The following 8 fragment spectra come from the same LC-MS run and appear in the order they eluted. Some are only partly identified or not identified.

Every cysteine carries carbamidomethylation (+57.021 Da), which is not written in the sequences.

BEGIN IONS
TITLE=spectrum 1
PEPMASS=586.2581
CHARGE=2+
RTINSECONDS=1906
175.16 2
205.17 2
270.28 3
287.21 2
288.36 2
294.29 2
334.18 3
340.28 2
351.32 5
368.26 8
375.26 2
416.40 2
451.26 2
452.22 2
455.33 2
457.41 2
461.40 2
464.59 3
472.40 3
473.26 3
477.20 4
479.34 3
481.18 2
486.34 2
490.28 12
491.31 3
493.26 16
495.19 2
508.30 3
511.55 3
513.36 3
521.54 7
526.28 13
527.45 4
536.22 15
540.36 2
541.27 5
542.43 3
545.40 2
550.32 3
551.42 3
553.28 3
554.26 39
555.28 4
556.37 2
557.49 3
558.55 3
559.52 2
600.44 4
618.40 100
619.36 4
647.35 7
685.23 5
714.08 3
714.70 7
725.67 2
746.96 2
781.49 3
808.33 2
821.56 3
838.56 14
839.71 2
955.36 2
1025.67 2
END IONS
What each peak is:
- 351.32: y3+
- 521.54: y5+
- 618.40: y6+
- 781.49: y7+
- 838.56: y8+
- 493.26: y9++
- 554.26: b5+
- 536.22: b5-H2O+
- 526.28: a5+
- 555.28: b5+ M+1
- 619.36: y6+ M+1
- 839.71: y8+ M+1
Leading candidate: GEM(ox)GYPGIM(ox)GK (confidence 99%)
Precursor error: -2.8 ppm | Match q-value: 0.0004 | Observed mass: 1170.502 Da

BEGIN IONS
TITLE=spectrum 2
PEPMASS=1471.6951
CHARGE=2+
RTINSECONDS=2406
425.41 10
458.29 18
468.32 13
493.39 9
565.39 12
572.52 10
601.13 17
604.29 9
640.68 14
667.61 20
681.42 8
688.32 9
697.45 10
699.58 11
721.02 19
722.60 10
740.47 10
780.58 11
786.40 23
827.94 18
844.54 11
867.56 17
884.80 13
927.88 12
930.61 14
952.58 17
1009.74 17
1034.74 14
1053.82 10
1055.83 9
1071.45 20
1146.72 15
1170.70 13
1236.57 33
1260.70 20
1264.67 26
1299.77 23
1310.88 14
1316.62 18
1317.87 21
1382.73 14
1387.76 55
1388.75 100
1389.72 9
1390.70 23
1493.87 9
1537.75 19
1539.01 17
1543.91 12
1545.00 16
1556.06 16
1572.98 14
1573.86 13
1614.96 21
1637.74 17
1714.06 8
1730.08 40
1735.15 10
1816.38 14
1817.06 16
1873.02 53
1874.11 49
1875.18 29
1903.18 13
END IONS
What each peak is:
- 458.29: y4+
- 786.40: y8+
- 1316.62: y16+
- 1387.76: y17+
- 1543.91: y19+
- 1614.96: y20+
- 1873.02: y24+
- 1236.57: y32++
- 1264.67: y33++
- 699.58: b10+
- 681.42: b10-H2O+
- 1537.75: b22-H2O+
- 1874.11: y24+ M+1
Leading candidate: GAAGSAGGAVGTGGVGSGGAGVAGGGGSGTGVAGTPEGR (confidence 90%)
Precursor error: -4.0 ppm | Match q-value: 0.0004 | Observed mass: 2941.376 Da

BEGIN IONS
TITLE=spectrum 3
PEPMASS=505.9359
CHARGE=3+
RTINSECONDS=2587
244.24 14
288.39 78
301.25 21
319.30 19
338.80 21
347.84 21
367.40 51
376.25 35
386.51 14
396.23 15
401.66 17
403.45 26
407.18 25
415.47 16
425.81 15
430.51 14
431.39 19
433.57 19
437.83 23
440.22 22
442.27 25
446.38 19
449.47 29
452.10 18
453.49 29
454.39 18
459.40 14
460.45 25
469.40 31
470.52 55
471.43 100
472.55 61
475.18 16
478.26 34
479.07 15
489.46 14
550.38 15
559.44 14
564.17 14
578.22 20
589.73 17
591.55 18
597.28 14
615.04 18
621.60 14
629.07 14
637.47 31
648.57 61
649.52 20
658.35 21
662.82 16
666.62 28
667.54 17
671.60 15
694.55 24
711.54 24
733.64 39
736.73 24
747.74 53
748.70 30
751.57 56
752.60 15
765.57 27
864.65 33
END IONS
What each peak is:
- 288.39: y2+
- 403.45: y3+
- 550.38: y4+
- 637.47: y5+
- 751.57: y7+
- 376.25: y7++
- 559.44: y11++
- 666.62: b6+
- 765.57: b7+
- 615.04: b12++
- 671.60: b13++
- 591.55: b5-H2O+
- 648.57: b6-H2O+
- 752.60: y7+ M+1
Leading candidate: EIRPLGVGGSM(ox)DIR (confidence 99%)
Precursor error: -1.1 ppm | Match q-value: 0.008 | Protein's organism: Drosophila melanogaster | Observed mass: 1514.786 Da

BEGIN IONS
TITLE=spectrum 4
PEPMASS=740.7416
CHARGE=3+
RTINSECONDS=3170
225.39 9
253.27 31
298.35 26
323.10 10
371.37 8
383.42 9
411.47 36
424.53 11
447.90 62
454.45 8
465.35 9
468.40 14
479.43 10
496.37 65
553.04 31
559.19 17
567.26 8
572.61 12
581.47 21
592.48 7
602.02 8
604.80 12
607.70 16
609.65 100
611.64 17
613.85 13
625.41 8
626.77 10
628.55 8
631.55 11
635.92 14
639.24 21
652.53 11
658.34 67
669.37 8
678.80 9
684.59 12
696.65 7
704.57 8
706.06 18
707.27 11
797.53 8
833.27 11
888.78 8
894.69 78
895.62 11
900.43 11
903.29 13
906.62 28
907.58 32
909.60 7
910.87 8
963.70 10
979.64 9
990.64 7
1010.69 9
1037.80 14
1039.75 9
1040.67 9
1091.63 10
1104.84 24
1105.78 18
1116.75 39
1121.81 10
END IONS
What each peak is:
- 572.61: y6+
- 797.53: y8+
- 894.69: y9+
- 447.90: y9++
- 1104.84: y11+
- 553.04: y11++
- 609.65: y12++
- 658.34: y13++
- 906.62: b9+
- 1116.75: b11+
- 559.19: b11++
- 607.70: b12++
- 1037.80: b21++
- 990.64: y10-NH3+
- 684.59: y14-H2O++
- 895.62: y9+ M+1
- 1105.78: y11+ M+1
Leading candidate: GPPQQQQAAPLPLPPQPAGSIK (confidence 90%)
Precursor error: -1.5 ppm | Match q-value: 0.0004 | Protein's organism: Drosophila melanogaster | Observed mass: 2219.203 Da

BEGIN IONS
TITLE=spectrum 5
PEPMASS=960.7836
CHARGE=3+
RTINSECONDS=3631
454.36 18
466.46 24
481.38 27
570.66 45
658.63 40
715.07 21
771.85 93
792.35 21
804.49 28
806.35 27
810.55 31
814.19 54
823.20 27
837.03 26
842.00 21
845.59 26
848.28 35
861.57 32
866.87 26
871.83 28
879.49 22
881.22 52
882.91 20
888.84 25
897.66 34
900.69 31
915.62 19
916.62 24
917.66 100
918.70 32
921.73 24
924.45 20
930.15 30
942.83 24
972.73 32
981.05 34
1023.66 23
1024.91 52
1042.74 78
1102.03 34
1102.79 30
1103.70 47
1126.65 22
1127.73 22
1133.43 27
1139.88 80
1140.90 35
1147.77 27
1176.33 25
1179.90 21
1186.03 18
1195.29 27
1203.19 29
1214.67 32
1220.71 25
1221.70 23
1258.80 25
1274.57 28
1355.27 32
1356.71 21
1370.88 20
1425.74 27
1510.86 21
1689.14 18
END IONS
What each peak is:
- 658.63: y6+
- 1042.74: y10+
- 1139.88: y11+
- 570.66: y11++
- 1425.74: b13+
- 871.83: b16++
- 771.85: y7+ or y15++
- 1140.90: y11+ M+1
Leading candidate: SNTDNEFSDQVTSTNTPATVLSEGPIR (confidence 60%)
Observed mass: 2879.329 Da

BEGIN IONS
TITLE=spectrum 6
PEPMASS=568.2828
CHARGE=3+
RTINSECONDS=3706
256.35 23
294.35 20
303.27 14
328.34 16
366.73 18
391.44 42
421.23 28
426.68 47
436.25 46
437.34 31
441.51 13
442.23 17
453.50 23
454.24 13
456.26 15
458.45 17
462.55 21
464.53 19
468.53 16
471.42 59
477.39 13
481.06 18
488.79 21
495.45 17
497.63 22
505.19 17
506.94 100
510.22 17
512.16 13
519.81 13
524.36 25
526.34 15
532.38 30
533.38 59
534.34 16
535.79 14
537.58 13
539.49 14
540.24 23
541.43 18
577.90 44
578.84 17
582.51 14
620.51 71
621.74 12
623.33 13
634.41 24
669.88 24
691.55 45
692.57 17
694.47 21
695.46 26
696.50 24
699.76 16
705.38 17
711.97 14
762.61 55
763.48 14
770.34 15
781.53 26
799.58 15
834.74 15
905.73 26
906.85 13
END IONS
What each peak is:
- 294.35: y2+
- 436.25: y4+
- 620.51: y6+
- 691.55: y7+
- 762.61: y8+
- 526.34: b5+
- 471.42: b10++
- 506.94: b11++
- 577.90: b13++
- 634.41: b14++
- 669.88: b15++
- 705.38: b16++
- 623.33: b6-H2O+
- 533.38: b12-H2O++
- 692.57: y7+ M+1
- 763.48: y8+ M+1
Leading candidate: HTDATDASAAAAALAAFK (confidence 99%)
Precursor error: -3.3 ppm | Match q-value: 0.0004 | Protein's organism: Drosophila melanogaster | Observed mass: 1701.827 Da

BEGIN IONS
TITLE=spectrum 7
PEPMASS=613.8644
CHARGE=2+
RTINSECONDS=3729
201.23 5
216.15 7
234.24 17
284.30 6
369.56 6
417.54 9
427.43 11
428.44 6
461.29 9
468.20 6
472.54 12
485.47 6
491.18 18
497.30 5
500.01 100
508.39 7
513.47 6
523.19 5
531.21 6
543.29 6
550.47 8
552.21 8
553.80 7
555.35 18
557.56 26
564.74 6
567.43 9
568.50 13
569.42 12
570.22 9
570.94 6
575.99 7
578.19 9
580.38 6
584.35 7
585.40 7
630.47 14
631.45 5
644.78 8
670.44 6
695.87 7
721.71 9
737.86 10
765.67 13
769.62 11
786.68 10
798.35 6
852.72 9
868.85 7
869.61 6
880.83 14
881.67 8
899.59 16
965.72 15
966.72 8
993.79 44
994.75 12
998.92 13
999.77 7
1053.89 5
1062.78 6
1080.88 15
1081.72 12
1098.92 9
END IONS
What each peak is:
- 234.24: y2+
- 630.47: y5+
- 786.68: y6+
- 899.59: y7+
- 998.92: y8+
- 500.01: y8++
- 557.56: y9++
- 880.83: b7+
- 993.79: b8+
- 1080.88: b9+
- 769.62: y6-NH3+
- 491.18: y8-H2O++
- 1062.78: b9-H2O+
- 201.23: a2+
- 852.72: a7+
- 631.45: y5+ M+1
- 994.75: b8+ M+1
- 999.77: y8+ M+1
- 1081.72: b9+ M+1
Leading candidate: LDVLRPWISK (confidence 99%)
Precursor error: -3.3 ppm | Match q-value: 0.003 | Protein's organism: Drosophila melanogaster | Observed mass: 1225.714 Da

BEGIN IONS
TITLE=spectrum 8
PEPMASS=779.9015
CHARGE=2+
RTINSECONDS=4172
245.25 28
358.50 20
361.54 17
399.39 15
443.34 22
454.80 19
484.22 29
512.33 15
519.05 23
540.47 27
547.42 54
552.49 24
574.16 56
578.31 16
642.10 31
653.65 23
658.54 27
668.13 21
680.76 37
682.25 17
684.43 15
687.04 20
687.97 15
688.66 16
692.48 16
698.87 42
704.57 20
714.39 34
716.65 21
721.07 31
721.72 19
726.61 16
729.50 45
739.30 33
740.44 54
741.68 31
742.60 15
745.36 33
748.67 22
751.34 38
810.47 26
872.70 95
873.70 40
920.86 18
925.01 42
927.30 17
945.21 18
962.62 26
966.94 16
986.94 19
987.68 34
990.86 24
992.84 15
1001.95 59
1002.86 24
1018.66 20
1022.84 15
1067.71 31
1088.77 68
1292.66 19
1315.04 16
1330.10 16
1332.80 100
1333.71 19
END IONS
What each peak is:
- 361.54: y3+
- 547.42: y4+
- 872.70: y7+
- 1088.77: y9+
- 1332.80: y11+
- 540.47: b5-H2O+
- 443.34: a4+
- 873.70: y7+ M+1
- 1333.71: y11+ M+1
Leading candidate: LIDESELPDWLTK (confidence 98%)
Precursor error: -2.7 ppm | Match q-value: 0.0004 | Protein's organism: Drosophila melanogaster | Observed mass: 1557.788 Da

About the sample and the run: The origin of the sample is Drosophila melanogaster. Sample conditions: strain: S2; material: cells, immunoprecipitated gel band. The protease here was trypsin. The fragmentation method was CID, and the measurements were made on LTQ Orbitrap Elite. Expect fragment mass errors of up to 0.5 m/z.